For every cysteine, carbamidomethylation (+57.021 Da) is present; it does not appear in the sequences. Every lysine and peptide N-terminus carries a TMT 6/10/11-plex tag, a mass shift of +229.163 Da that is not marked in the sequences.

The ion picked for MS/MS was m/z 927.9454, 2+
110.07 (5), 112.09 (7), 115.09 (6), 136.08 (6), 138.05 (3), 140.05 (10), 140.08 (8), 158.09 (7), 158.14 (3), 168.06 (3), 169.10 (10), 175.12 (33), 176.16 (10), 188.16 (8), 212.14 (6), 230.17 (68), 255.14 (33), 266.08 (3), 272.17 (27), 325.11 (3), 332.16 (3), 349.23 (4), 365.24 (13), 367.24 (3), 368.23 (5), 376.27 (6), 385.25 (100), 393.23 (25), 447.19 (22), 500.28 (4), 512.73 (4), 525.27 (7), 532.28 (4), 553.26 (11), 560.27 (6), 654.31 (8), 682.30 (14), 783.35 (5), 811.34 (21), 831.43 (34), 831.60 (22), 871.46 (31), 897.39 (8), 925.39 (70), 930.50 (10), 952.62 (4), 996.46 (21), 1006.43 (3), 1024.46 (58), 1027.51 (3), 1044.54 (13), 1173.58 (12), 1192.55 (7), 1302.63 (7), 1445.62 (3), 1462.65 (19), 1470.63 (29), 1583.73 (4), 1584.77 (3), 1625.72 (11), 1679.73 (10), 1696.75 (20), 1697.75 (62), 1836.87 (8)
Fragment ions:
* 385.25 = y_3
* 925.39 = b_5
* 230.17 = whole tag
* 1024.46 = b_6
* 831.43 = y_7
* 255.14 = y_2-NH3
* 175.12 = y_1
* 1470.63 = b_10
* 272.17 = y_2
* 393.23 = b_1
* 447.19 = int PAYD
* 996.46 = a_6
* 811.34 = b_4
* 1462.65 = y_12
* 682.30 = b_3
* 365.24 = a_1
* 1044.54 = y_9
* 1173.58 = y_10
* 553.26 = b_2
* 169.10 = int PA
* 930.50 = y_8
* 654.31 = a_3
* 897.39 = a_5
* 525.27 = a_2
* 1302.63 = y_11
* 112.09 = Imm-R-NH3
* 1192.55 = b_8
* 158.09 = y_1-NH3
* 136.08 = Imm-Y
* 560.27 = int PAYDL
* 783.35 = a_4
* 368.23 = y_3-NH3
* 1583.73 = b_11
* 500.28 = y_4
* 1027.51 = y_9-NH3
* 332.16 = int PAY
* 1445.62 = y_12-NH3
* 367.24 = y_3-H2O
Matches: {"YCEENVPAYDLPR": 0.99}
Mods: only the fixed ones; Elemental formula: C79[13C]4H124N19[15N]O26S; Calculated mass: 1853.8821 Da; Precursor mass error: -3.1 ppm; Bond coverage: 11 of 12; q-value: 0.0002; Neutral mass: 1853.876 Da

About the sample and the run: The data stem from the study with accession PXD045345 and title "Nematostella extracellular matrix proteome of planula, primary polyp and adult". The sample originates from Nematostella vectensis. The sample: material: decellularized mesoglea (extracellular matrix). The protein sample was treated with trypsin for digestion. The mass spectrometer used for acquisition was Q Exactive.